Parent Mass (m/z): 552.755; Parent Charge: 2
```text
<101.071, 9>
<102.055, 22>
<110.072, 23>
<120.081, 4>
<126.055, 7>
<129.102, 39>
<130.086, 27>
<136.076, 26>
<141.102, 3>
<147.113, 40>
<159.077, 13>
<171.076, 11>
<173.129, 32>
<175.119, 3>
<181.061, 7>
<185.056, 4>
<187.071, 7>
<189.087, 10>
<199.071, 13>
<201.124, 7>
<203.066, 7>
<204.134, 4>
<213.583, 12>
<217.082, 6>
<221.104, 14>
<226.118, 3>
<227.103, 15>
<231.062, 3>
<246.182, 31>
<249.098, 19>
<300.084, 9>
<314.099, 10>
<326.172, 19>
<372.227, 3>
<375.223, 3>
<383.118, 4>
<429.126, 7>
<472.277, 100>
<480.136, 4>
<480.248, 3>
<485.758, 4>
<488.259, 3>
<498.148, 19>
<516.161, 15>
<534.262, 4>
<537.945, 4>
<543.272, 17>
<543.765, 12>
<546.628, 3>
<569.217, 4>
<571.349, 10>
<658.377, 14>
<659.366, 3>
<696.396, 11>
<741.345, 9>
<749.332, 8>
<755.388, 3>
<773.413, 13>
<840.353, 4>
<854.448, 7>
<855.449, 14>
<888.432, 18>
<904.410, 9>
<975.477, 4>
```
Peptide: ESN[Deamidated]DSVPEVK
Posterior probability: 0.99
Not ruled out: none close
Mods: deamidation on N3
Chemical formula: C45H73N11O21
Theoretical neutral mass: 1103.4982 Da
Intensity explained: 54%
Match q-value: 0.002
Protein match: Hydroxysteroid dehydrogenase-like protein 2 (Hsdl2, Q2TPA8)
Taxon: Mus musculus
Measured neutral mass: 1103.495 Da
Peak assignments:
ion	m/z
a(1)	102.06
y(1)-18	129.10
y(1)-17	130.09
y(1)	147.11
int SN[Deamidated]-18	185.06
a(2)	189.09
b(2)-18	199.07
int SN[Deamidated]	203.07
b(2)	217.08
int PE	227.10
int N[Deamidated]D	231.06
y(2)	246.18
b(3)-18	314.10
int VPE	326.17
y(3)	375.22
b(4)-18	429.13
y(4)	472.28
b(5)-18	516.16
y(5)	571.35
y(6)	658.38
y(7)-18	755.39
y(7)	773.41
y(8)	888.43

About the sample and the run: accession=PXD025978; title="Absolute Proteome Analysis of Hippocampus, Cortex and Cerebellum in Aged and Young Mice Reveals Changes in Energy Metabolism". This sample is of Mus musculus origin. Sample details: strain: C57BL/10J; extract: SDS lysate, MED FASP LysC and trypsin digest. Digestion was done with trypsin. For these measurements the instrument was Q Exactive HF and fragmentation was done by HCD.